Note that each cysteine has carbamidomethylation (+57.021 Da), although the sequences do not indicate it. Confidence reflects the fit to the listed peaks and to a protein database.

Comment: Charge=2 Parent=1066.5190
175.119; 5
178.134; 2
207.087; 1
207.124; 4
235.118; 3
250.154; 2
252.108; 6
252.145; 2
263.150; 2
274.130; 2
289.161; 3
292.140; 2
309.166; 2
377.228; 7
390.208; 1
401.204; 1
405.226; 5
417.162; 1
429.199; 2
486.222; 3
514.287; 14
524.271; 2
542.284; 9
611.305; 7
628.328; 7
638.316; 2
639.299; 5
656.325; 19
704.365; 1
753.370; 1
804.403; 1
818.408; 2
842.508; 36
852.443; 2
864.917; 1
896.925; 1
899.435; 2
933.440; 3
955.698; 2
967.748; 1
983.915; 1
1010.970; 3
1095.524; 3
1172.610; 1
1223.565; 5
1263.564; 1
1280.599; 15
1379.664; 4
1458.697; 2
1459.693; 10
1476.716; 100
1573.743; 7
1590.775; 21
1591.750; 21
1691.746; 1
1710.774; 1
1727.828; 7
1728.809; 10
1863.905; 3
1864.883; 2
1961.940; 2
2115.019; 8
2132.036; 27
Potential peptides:
1. LGPHHNPVGGAYNNSNLTNR - confident
PTMs: none; Molecular formula: C90H138N32O29; Precursor error: -3.4 ppm; Explained intensity: 73%; Bonds covered: 14 of 19; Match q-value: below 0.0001; Protein match: Putative rab-2,4,14 (G4VRU0); Species: Schistosoma mansoni; Stretches of unproven order: L1-G2, G10-A11, Y12-N13, S15-L17
Peak annotations: 175.119: y1 | 207.124: internal PH-CO | 235.118: internal PH | 250.154: b3-H2O | 252.108: internal HN | 289.161: y2 | 292.140: internal GPH | 377.228: a4 | 390.208: y3 | 405.226: b4 | 429.199: internal GPHH | 486.222: internal PHHN | 514.287: a5 | 524.271: b5-H2O | 542.284: b5 | 628.328: a6 | 638.316: b6-H2O | 639.299: b6-NH3 | 656.325: b6 | 704.365: y6 | 753.370: b7 | 818.408: y7 | 852.443: b8 | 1095.524: y9 | 1223.565: y11 | 1263.564: y12-NH3 | 1280.599: y12 | 1379.664: y13 | 1458.697: y14-H2O | 1459.693: y14-NH3 | 1476.716: y14 | 1573.743: y15-NH3 | 1590.775: y15 | 1710.774: y16-NH3 | 1727.828: y16 | 1864.883: y17 | 1961.940: y18 | 2132.036: parent

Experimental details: Derived from Schistosoma mansoni. The sample was digested using trypsin.